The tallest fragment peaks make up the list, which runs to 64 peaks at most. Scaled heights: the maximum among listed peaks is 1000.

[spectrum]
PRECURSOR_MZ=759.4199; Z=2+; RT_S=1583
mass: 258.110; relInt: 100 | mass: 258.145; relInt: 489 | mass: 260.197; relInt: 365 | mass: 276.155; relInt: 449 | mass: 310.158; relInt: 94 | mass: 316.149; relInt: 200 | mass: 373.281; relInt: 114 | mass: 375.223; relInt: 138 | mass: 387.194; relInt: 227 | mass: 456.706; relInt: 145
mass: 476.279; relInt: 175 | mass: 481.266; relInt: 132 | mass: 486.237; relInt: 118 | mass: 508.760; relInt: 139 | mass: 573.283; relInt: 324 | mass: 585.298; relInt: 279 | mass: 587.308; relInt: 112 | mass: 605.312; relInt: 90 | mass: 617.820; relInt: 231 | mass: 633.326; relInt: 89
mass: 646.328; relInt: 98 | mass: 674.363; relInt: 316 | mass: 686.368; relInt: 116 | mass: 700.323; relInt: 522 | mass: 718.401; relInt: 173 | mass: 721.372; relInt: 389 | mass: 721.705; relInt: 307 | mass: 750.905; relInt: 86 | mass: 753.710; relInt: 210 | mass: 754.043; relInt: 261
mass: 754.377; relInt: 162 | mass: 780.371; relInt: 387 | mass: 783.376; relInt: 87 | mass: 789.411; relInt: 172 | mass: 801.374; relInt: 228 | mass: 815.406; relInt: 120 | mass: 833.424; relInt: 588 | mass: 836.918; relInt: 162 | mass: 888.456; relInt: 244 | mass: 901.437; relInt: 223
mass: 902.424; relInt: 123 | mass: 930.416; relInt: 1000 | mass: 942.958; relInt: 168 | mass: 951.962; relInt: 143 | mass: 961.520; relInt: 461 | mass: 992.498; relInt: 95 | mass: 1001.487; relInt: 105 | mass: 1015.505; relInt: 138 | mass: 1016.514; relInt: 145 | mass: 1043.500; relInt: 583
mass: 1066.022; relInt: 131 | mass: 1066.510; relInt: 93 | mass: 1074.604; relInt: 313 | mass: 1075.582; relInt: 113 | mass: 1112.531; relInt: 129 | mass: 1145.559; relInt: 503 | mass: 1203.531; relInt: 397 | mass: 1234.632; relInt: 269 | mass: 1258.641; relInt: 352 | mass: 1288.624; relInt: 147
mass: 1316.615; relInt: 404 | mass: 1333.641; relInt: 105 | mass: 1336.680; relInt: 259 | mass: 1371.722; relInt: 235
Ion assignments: y_2+ +LK 260.197, y_3+ +I 373.281, b_6+ 646.328, b_8+ +LE 888.456, b_9+ +Q 1016.514, b_9++ 508.760, b_10+ +E 1145.559, b_10++ 573.283, b_11+ +I 1258.641, b_12+ +L 1371.722, b_12++ 686.368, p-NH3++ 750.905
What it could be:
1. GFRDVALEQEILK: 0.98
Molecular formula: C68H112N18O21 | Monoisotopic mass: 1516.8249 Da | Error: +0.2 ppm | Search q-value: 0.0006 | Precursor neutral mass: 1516.825 Da
Likely interfering peptide: DRDVVDTELC[Carbamidomethyl]LKDLETVEK (3+), giving y_2+ 276.155, y_3+ 375.223, b_5+ 585.298, y_5+ 605.312, b_6+ 700.323, y_6+ 718.401, b_7+ 801.374, y_7+ 833.424, b_8+ 930.416, y_8+ 961.520, b_9+ 1043.500, y_9+ 1074.604, b_10+ 1203.531, y_10+ 1234.632, b_11+ 1316.615

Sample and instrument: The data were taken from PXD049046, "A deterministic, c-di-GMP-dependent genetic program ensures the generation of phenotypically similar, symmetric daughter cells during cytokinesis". The biological material was derived from Myxococcus xanthus. The sample: material: cells; treatment: biotin 100 µM and cephalexin 35 µg/ml; time: 4 h; medium: 1% CTT liquid medium; extract: streptavidin enrichment of biotinylated proteins, on-bead tryptic digest. The sample was digested using trypsin. The measurements used Orbitrap Exploris 480 as the mass spectrometer and HCD for fragmentation.